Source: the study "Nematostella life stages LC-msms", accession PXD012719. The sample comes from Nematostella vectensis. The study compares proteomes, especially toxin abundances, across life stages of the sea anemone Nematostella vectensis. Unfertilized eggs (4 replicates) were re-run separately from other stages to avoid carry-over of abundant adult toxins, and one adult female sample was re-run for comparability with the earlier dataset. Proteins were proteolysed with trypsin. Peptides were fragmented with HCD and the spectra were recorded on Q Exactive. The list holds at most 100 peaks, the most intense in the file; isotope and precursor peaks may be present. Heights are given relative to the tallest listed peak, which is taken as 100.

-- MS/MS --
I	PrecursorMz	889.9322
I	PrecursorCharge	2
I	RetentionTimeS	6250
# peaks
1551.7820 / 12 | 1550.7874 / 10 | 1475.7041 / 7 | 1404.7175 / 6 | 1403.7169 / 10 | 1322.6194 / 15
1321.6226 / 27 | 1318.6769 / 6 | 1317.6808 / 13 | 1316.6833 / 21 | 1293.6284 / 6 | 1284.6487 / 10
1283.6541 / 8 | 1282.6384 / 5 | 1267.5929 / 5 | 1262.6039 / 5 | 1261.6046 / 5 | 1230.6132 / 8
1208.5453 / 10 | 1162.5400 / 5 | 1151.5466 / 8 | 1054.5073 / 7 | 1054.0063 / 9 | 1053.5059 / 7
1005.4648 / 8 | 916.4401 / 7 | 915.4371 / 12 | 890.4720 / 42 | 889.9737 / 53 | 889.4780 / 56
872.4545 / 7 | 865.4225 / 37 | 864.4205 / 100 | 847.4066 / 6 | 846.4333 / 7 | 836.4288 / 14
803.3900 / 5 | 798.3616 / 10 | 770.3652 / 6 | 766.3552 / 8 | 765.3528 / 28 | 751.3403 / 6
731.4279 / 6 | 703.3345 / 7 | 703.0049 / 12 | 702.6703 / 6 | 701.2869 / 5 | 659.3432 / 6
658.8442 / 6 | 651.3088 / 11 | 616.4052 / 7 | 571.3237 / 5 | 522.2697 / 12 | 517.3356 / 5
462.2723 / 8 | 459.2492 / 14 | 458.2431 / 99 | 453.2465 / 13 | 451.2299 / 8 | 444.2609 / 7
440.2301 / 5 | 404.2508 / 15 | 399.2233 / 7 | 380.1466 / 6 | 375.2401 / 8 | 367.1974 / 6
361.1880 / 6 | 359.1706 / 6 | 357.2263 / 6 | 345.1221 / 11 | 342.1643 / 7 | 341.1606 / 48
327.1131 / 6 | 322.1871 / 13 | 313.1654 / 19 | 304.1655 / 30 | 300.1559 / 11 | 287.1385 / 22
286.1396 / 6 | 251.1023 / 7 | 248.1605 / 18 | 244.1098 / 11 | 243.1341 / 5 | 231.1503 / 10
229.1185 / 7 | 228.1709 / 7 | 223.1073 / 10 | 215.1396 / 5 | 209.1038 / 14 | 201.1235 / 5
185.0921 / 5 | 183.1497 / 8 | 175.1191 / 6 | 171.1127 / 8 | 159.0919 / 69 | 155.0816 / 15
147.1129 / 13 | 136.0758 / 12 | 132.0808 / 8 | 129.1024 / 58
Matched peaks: 159.0919 [immonium W] | 209.1038 [b2] | 304.1655 [y2] | 322.1871 [b3] | 327.1131 [internal PSC(cam)-H2O] | 341.1606 [internal PGW] | 342.1643 [internal PGW+i] | 345.1221 [internal PSC(cam)] | 361.1880 [y3] | 440.2301 [y4-H2O] | 451.2299 [b4] | 458.2431 [y4] | 459.2492 [y4+i] | 522.2697 [b5] | 571.3237 [y5] | 651.3088 [b6] | 765.3528 [b7] | 766.3552 [b7+i] | 836.4288 [a8] | 864.4205 [b8] | 865.4225 [b8+i] | 915.4371 [y8] | 916.4401 [y8+i] | 1208.5453 [b11] | 1293.6284 [a12] | 1321.6226 [b12] | 1322.6194 [b12+i] | 1475.7041 [b14]
Likeliest peptide: AHIEAENVPSC(cam)LPGWV, probability 99%
PTMs: carbamidomethylation on C11 | Elemental formula: C79H119N21O24S | Share of listed intensity explained: 44% | Measured neutral mass: 1777.850 Da | Specificity: one end was not made by the enzyme